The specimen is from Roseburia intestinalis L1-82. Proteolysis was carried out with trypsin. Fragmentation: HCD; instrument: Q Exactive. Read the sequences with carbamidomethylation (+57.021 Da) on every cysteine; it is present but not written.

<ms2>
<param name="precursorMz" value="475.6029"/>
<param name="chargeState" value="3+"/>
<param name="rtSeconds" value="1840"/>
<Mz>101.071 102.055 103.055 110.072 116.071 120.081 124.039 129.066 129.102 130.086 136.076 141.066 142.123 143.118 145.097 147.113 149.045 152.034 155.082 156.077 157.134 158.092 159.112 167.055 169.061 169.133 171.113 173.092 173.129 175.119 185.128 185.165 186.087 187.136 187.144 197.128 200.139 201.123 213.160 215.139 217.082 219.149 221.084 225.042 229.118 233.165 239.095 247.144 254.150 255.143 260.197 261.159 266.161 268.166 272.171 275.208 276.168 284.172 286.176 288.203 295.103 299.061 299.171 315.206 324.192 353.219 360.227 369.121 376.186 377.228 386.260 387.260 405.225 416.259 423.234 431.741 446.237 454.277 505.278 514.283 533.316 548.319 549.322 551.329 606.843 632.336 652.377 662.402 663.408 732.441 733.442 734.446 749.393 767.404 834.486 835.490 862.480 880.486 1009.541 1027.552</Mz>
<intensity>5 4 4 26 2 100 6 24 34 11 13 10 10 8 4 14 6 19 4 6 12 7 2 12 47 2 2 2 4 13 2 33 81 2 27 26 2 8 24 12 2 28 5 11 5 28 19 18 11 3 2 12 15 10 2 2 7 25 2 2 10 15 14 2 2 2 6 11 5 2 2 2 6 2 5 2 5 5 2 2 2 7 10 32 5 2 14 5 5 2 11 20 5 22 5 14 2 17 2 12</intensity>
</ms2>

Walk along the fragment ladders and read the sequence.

The precursor is at m/z 475.6029, its charge is 3+, and its neutral mass is 1423.787 Da.

y ladder as read from the C-terminus, with water plus a proton (19.018) as the base:
y1 147.113: +128.095 = K
y2 284.172: +137.059 = H
y4 454.277: +170.105 = tentatively A + V, or G + L/I, order unknown
y5 551.329: +97.052 = P
y6 652.377: +101.048 = T
y7 767.404: +115.027 = D
y8 880.486: +113.082 = L/I
y9 1027.552: +147.066 = F
End of the y ladder to MH+: 397.24 = a stretch of undetermined residues

b ladder (N-terminus first), start = proton (1.007):
b2 186.087: +185.080 = tentatively A + N, or G + Q, order unknown
b3 299.171: +113.084 = L/I

Joining the ladders at b 299.171 and y 1027.552: 99.08 = V

From these steps alone: [gap 185.080]LVFLDTP[gap 170.105]HK. Mass does not tell L from I, so L stands for either.

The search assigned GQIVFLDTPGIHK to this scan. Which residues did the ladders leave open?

GQ accounts for the 185.080 gap (calc. 185.080).
GI accounts for the 170.105 gap (calc. 170.106).
Total: 1423.782 Da calculated, 1423.787 Da from the precursor.

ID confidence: 0.99
Assignments:
  147.113 y1
  284.172 y2
  454.277 y4
  551.329 y5
  276.168 y5(2+)
  652.377 y6
  767.404 y7
  880.486 y8
  1027.552 y9
  514.283 y9(2+)
  186.087 b2
  299.171 b3
  129.102 y1-H2O
  130.086 y1-NH3
  266.161 y2-H2O
  749.393 y7-H2O
  862.480 y8-H2O
  431.741 y8-H2O(2+)
  1009.541 y9-H2O
  505.278 y9-H2O(2+)
  169.061 b2-NH3
  158.092 a2
  268.166 int PGI
  360.227 int IVF
  376.186 int FLD
  405.225 int PGIH
  101.071 immonium Q
  110.072 immonium H
  120.081 immonium F